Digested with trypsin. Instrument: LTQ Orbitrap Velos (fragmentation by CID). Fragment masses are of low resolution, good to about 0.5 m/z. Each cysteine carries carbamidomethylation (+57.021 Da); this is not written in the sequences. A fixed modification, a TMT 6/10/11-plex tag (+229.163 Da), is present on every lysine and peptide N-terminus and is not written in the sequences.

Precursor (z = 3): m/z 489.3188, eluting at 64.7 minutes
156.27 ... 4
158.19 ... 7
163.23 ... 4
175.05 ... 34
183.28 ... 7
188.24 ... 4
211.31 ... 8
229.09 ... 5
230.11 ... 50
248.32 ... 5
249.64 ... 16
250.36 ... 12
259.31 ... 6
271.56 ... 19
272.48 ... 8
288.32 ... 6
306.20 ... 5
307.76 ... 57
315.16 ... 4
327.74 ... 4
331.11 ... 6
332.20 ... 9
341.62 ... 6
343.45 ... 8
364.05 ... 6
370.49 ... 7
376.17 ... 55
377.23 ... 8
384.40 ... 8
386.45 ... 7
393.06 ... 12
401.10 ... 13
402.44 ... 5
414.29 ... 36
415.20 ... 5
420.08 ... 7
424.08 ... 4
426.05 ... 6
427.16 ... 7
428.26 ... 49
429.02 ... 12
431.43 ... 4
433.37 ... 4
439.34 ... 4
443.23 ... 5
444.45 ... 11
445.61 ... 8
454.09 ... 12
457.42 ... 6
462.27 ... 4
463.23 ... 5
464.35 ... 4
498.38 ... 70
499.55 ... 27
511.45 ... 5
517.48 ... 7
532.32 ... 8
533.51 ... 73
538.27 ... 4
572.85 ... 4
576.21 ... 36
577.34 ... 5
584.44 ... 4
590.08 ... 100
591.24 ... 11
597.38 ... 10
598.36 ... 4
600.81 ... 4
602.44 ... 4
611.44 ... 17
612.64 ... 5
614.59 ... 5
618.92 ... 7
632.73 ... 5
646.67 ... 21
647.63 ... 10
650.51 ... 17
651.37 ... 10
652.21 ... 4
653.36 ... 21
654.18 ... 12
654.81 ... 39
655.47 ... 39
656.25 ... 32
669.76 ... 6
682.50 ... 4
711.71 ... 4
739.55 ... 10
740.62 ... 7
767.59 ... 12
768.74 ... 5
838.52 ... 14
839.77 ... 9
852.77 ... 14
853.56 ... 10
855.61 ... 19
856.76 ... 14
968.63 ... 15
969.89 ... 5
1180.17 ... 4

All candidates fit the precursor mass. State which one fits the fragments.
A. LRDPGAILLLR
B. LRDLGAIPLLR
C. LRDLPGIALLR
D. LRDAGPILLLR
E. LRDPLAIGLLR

Final answer: B, LRDLGAIPLLR. Series b and y, matched ions: 18 for A, 25 for B, 16 for C, 15 for D and 15 for E.

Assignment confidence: confident
Marked peaks:
m/z 175.05: y(1)
m/z 250.36: b(2)++
m/z 288.32: y(2)
m/z 306.20: y(5)++
m/z 307.76: b(3)++
m/z 343.45: b(1)
m/z 370.49: y(7)++
m/z 393.06: b(5)++
m/z 401.10: y(3)
m/z 428.26: b(6)++
m/z 498.38: y(4)
m/z 499.55: y(4) 13C
m/z 533.51: b(8)++
m/z 590.08: b(9)++
m/z 597.38: b(3)-NH3
m/z 598.36: b(3)-NH3 13C
m/z 611.44: y(5)
m/z 614.59: b(3)
m/z 646.67: b(10)++
m/z 682.50: y(6)
m/z 739.55: y(7)
m/z 852.77: y(8)
m/z 855.61: b(6)
m/z 968.63: b(7)